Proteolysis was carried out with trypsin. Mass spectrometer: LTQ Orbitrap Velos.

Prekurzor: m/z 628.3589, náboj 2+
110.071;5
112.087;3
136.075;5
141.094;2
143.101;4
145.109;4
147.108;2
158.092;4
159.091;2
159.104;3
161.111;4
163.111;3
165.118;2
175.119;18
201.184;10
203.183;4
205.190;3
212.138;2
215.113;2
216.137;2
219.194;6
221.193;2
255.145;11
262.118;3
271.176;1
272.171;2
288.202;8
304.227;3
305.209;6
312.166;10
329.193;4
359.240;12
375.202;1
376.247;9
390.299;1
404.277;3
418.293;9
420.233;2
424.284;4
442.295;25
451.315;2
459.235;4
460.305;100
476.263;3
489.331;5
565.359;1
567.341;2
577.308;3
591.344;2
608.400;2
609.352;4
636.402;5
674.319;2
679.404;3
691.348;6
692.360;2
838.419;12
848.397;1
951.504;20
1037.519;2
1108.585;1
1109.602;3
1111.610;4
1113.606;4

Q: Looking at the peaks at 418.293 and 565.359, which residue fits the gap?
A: The gap is 147.066, which matches phenylalanine (F), residue mass 147.068.

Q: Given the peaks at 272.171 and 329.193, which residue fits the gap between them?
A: The distance between the peaks is 57.022, which fits the residue mass of glycine (G), 57.021.

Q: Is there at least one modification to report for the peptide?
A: Affirmative: an iTRAQ 8-plex tag on the N-terminus.

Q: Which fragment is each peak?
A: 175.119 is y1, 272.171 is y2, 329.193 is y3, 476.263 is y4, 577.308 is y5, 691.348 is y6, 838.419 is y7, 418.293 is b1, 565.359 is b2, 679.404 is b3, 158.092 is y1-NH3, 255.145 is y2-NH3, 312.166 is y3-NH3, 459.235 is y4-NH3, 674.319 is y6-NH3, 390.299 is a1, 112.087 is R-NH3 immonium

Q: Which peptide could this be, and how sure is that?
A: (+304.21)-IFNTFGPR, almost certain

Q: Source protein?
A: UDP-glucuronate decarboxylase (PHATRDRAFT_41531, B7GEG7), residues 359 to 366.

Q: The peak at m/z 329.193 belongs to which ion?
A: m/z 329.193 corresponds to y3, i.e. the last 3 residues (GPR), charge 1+.

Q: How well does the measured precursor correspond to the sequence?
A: m/z (calc) = 628.3587; error = +0.4 ppm.

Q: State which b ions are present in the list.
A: b1, b2 and b3.